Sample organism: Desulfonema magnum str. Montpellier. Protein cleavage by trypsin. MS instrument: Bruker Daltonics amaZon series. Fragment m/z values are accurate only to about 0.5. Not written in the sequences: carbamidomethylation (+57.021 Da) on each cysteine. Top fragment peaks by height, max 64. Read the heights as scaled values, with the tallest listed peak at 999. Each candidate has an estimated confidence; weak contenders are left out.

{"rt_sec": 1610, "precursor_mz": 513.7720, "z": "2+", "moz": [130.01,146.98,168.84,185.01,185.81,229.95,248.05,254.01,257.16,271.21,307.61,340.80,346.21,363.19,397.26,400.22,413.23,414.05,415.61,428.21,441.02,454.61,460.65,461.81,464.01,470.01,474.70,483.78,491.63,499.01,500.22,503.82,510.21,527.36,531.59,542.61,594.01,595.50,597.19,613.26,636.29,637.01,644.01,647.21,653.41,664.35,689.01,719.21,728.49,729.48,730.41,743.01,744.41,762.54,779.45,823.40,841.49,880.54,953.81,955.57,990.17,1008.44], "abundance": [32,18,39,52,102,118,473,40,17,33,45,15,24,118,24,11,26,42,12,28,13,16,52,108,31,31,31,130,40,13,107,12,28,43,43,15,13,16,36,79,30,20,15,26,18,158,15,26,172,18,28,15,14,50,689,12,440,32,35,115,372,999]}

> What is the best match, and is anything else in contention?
{"ANLDIHDTK": "99%"}

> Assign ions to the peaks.
y1-NH3 = 130.01, b2 = 185.81, y2 = 248.05, a3 = 271.21, y3-NH3 = 346.21, y3 = 363.19, b4-NH3 = 397.26, b4 = 414.05, y4 = 500.22, b5-NH3 = 510.21, b5 = 527.36, y5 = 613.26, a6 = 636.29, b6-NH3 = 647.21, b6 = 664.35, y6 = 728.49, y6 isotope = 729.48, b7-NH3 = 762.54, b7 = 779.45, y7 = 841.49, b8 = 880.54, y8 = 955.57

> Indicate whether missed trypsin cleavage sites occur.
None were missed.

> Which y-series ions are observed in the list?
y2, y3, y4, y5, y6, y7 and y8.

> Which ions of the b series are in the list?
b2, b4, b5, b6, b7 and b8.

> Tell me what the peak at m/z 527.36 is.
That peak, m/z 527.36, is b5: the first 5 residues (ANLDI), charge 1+.